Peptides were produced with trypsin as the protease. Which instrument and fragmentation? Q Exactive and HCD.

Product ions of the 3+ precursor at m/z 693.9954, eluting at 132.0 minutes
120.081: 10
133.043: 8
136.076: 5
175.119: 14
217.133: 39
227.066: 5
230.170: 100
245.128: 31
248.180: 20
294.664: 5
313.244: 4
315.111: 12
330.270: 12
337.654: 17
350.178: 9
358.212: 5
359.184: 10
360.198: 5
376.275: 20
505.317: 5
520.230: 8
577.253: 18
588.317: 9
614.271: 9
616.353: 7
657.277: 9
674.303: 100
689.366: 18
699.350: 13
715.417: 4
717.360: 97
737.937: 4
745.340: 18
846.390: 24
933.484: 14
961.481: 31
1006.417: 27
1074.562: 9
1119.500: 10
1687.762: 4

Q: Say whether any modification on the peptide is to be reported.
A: Yes, this peptide carries acetylation on the N-terminus, a TMT 6/10/11-plex tag on K4, carbamidomethylation on C8 and carbamidomethylation on C13.

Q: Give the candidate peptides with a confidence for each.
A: (ac)-SDDK(tmt)PFLC(cam)TAPGC(cam)GQR
Certainty: 0.99
Other possibilities: -

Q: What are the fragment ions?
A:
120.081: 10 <F immonium>
133.043: 8 <C(cam) immonium>
136.076: 5 <unknown>
175.119: 14 <y1>
217.133: 39 <internal PF-CO>
227.066: 5 <b2-H2O>
230.170: 100 <tag ion>
245.128: 31 <internal PF>
248.180: 20 <unknown>
294.664: 5 <unknown>
313.244: 4 <unknown>
315.111: 12 <internal PGC(cam)>
330.270: 12 <unknown>
337.654: 17 <y6^2>
350.178: 9 <b4-H2O^2>
358.212: 5 <internal PFL>
359.184: 10 <b4^2>
360.198: 5 <y3>
376.275: 20 <unknown>
505.317: 5 <unknown>
520.230: 8 <y4>
577.253: 18 <y5>
588.317: 9 <internal DDK(tmt)>
614.271: 9 <unknown>
616.353: 7 <unknown>
657.277: 9 <y6-NH3>
674.303: 100 <y6>
689.366: 18 <a4>
699.350: 13 <b4-H2O>
715.417: 4 <unknown>
717.360: 97 <b4>
737.937: 4 <unknown>
745.340: 18 <y7>
846.390: 24 <y8>
933.484: 14 <a6>
961.481: 31 <b6>
1006.417: 27 <y9>
1074.562: 9 <b7>
1119.500: 10 <y10>
1687.762: 4 <unknown>

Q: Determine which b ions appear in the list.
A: b4, b6 and b7.

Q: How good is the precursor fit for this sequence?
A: Theoretical m/z = 693.9978, thus error = -3.5 ppm.

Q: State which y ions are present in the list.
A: y1, y3, y4, y5, y6, y7, y8, y9 and y10.